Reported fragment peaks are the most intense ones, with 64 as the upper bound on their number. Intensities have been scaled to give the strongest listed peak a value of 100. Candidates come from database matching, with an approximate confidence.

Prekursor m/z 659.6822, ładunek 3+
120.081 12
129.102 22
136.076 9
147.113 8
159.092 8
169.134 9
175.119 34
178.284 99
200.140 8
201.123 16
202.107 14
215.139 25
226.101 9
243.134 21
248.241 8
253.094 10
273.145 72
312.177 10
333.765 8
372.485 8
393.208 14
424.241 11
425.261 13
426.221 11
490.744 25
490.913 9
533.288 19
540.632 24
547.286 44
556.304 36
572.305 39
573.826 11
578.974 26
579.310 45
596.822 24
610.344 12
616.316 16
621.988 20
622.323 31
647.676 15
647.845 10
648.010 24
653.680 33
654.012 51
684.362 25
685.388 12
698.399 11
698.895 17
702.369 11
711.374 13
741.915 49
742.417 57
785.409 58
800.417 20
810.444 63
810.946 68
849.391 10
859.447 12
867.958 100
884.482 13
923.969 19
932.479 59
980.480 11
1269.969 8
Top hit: IEDHSIRELVTQMIHR 0.99
Mods: none; Monoisotopic mass: 1976.0262 Da; Precursor mass error: -0.7 ppm; Explained intensity: 68%; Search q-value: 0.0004
Peak assignments: {"175.119": "y1+", "312.177": "y2+", "425.261": "y3+", "556.304": "y4+", "684.362": "y5+", "785.409": "y6+", "393.208": "y6++", "884.482": "y7+", "698.399": "y11++", "741.915": "y12++", "810.444": "y13++", "540.632": "y13+++", "867.958": "y14++", "578.974": "y14+++", "932.479": "y15++", "621.988": "y15+++", "243.134": "b2+", "426.221": "b7++", "980.480": "b8+", "490.744": "b8++", "547.286": "b9++", "596.822": "b10++", "711.374": "b12++", "859.447": "y14-NH3++", "923.969": "y15-NH3++", "702.369": "b12-H2O++", "215.139": "a2+", "653.680": "prec-H2O+++", "654.012": "prec-NH3+++", "201.123": "internal-SI", "253.094": "internal-DH", "579.310": "y14+++ M+1", "622.323": "y15+++ M+1", "698.895": "y11++ M+1", "742.417": "y12++ M+1", "810.946": "y13++ M+1"}

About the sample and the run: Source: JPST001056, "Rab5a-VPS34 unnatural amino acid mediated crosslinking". The sample analysed here came from Homo sapiens. Recorded for this sample: material: SDS-PAGE gel band of crosslinked product (~126 kDa); treatment: crosslinking with Rab5a(Q79L)-GTP carrying BrCO6K at position 84; crosslinking partner: VPS34 complex II. Digestion of the proteins employed trypsin. Instrument: Orbitrap Fusion Lumos.